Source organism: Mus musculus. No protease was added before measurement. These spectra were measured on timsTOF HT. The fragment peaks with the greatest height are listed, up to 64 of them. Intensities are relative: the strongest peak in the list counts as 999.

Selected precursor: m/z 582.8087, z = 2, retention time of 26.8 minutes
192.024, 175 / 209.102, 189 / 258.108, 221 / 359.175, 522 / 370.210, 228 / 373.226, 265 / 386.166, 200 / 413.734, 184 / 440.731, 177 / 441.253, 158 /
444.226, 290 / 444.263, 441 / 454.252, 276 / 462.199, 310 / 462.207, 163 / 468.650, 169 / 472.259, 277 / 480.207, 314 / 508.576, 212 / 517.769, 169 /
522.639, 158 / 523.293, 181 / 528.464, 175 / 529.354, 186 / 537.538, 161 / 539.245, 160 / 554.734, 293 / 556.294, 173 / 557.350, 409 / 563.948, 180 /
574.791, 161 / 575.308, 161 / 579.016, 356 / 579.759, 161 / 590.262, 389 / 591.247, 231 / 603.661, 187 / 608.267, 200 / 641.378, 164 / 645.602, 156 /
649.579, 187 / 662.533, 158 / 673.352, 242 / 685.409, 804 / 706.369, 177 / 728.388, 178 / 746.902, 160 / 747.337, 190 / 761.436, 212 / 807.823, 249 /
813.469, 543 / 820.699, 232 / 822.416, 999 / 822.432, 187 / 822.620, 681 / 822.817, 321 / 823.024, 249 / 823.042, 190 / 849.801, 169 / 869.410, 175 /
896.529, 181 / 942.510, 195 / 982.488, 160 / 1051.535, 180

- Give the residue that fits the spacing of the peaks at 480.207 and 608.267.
  Spacing 128.060 -> glutamine (Q), residue mass 128.059.

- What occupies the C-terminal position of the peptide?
  Phenylalanine (F)

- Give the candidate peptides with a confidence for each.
  * IKMALQQEGF - very high, 99%

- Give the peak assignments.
  y_4 480.207
y_5 608.267
y_9 1051.535
b_3 373.226
b_4 444.263
b_5 557.350
b_6 685.409
b_7 813.469
b_8 942.510
y_4-H2O 462.199
y_5-H2O 590.262
y_5-NH3 591.247
a_5 529.354
internal LQQ 370.210
internal QQE 386.166
internal MALQ 444.226

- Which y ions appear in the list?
  y4, y5 and y9.

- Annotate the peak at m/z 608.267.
  Identity of m/z 608.267: y_5 - the last 5 residues (QQEGF), charge 1+.